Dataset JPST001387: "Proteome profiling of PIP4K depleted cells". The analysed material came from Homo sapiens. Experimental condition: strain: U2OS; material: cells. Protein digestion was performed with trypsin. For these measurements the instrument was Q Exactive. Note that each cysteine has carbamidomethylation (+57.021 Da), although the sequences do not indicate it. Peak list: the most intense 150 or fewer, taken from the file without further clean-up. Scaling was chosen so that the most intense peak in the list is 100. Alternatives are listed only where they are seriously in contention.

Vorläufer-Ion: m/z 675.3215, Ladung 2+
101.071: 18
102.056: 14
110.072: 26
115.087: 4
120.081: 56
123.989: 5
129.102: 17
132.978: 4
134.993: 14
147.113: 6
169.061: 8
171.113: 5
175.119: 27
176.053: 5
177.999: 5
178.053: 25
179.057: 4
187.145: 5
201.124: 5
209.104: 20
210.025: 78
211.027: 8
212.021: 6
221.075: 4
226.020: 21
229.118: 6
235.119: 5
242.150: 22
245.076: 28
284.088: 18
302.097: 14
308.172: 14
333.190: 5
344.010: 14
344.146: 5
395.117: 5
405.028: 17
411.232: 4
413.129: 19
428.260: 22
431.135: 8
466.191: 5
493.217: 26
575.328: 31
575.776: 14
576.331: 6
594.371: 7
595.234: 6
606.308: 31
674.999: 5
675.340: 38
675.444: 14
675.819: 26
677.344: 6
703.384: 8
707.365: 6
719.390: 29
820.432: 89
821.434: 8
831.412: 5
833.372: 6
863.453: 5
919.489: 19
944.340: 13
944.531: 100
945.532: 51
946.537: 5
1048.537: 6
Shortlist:
  EGDEVTLICSAR	0.99
Molecular formula: C54H92N16O22S | Precursor mass error: -0.6 ppm | Share of listed intensity explained: 28% | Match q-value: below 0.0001 | Protein match: Basal cell adhesion molecule (BCAM, P50895) | Position in protein: 465-476 | Protein's organism: Homo sapiens | Measured neutral mass: 1348.628 Da | Residues the ladder does not order: E1-D3, S10-A11
Annotated peaks: 102.06 [a1], 169.06 [b2-H2O], 175.12 [y1], 284.09 [b3-H2O], 302.10 [b3], 333.19 [y3], 344.15 [int. DEV], 413.13 [b4-H2O], 431.14 [b4], 493.22 [y4], 606.31 [y5], 719.39 [y6], 820.43 [y7], 821.43 [y7+i], 919.49 [y8], 1048.54 [y9]